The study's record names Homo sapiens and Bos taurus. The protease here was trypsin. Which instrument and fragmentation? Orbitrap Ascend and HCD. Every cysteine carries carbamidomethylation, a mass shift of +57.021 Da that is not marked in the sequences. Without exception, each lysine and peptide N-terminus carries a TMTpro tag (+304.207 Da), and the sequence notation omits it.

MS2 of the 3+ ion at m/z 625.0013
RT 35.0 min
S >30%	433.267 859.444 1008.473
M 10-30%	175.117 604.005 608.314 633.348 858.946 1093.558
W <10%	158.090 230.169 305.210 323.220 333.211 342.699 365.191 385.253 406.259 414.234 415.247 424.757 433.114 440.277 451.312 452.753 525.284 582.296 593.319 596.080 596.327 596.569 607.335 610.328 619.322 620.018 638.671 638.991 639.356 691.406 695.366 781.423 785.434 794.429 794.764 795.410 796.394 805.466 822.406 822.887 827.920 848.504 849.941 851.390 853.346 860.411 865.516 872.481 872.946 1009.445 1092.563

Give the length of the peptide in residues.
The peptide is 14 residues long.

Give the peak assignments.
y1 +R = 175.117, y3 +PL = 385.253, y7 = 865.516, y7++ = 433.267, y11++ = 633.348, b1 +T = 406.259, b3 +SD = 608.314, b5 +ST = 796.394, b7 +PD = 1008.473, b13++ = 849.941, y1-NH3 = 158.090, y7-NH3 = 848.504, y7-NH3++ = 424.757, p-NH3+++ = 619.322, whole tag = 305.210

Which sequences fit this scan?
TSDSTPDPQRVPLR
Est. probability: 99%

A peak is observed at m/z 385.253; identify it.
That peak, m/z 385.253, is y3: the last 3 residues (PLR), charge 1+.

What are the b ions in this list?
b1, b3, b5, b7 and b13.

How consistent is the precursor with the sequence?
m/z calculated: 625.0081. Resulting error: -10.9 ppm.

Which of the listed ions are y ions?
y1, y3, y7 and y11.